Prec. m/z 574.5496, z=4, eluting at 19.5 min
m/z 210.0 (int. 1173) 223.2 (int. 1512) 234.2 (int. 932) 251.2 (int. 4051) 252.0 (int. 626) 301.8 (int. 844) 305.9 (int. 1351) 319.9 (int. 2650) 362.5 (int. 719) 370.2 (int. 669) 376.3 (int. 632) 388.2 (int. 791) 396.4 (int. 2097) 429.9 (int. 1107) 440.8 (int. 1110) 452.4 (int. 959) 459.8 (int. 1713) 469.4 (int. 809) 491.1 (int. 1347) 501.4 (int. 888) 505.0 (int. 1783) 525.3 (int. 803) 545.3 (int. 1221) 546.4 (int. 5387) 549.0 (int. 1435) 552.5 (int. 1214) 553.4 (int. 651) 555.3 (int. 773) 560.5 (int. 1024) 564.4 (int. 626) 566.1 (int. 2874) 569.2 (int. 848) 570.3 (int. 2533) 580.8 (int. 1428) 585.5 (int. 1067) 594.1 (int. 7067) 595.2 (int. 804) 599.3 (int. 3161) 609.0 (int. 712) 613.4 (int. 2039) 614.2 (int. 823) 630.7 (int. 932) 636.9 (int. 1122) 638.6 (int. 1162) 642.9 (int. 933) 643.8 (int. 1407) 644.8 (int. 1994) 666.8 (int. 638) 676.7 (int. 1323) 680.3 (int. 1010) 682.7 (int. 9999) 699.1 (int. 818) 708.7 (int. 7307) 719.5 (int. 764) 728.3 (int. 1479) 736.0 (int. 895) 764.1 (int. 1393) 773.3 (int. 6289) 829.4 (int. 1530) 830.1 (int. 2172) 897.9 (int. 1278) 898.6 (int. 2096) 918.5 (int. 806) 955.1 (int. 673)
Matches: {"LHHLHLEGATPWTAEGVRDR": 0.99}
Elemental formula: C101H155N33O29 | Calculated monoisotopic mass: 2294.1668 Da | Precursor error: +1.1 ppm | Bond coverage: 13 of 19 | Protein: Acetyl-CoA hydrolase (acer-1, Q18599) | Position in protein: 86-105
Assigned peaks: y18(3+) 682.7 | y13(2+) 708.7 | y10(2+) 594.1 | y14(2+) 773.3 | b10-H2O(2+) 546.4 | b2 251.2 | y16(3+) 599.3 | b5(2+) 319.9 | parent-H2O(4+) 570.3 | y10(3+) 396.4 | y11(2+) 644.8 | b9(2+) 505.0 | y15(2+) 829.4 | a2 223.2 | y19(3+) 728.3 | y16(2+) 897.9 | y4 545.3 | y17(3+) 636.9 | b7(2+) 440.8 | y8(2+) 452.4 | b4 501.4 | y5(2+) 301.8 | b8(2+) 469.4 | b3 388.2 | b10(2+) 555.3 | b3-H2O 370.2 | b6(2+) 376.3

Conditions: The sample under study is from Caenorhabditis elegans. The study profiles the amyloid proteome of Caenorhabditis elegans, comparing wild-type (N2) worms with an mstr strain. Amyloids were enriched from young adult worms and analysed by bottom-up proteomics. Recorded for this sample: strain: N2; genotype: wild type; material: whole worms; time: young adult; extract: amyloid enrichment (water-recovered, NaCl-precipitated insoluble fraction). Digestion protease: trypsin. These are HCD spectra acquired on Orbitrap Fusion Lumos. MS2 resolution: low (0.5 m/z tolerance).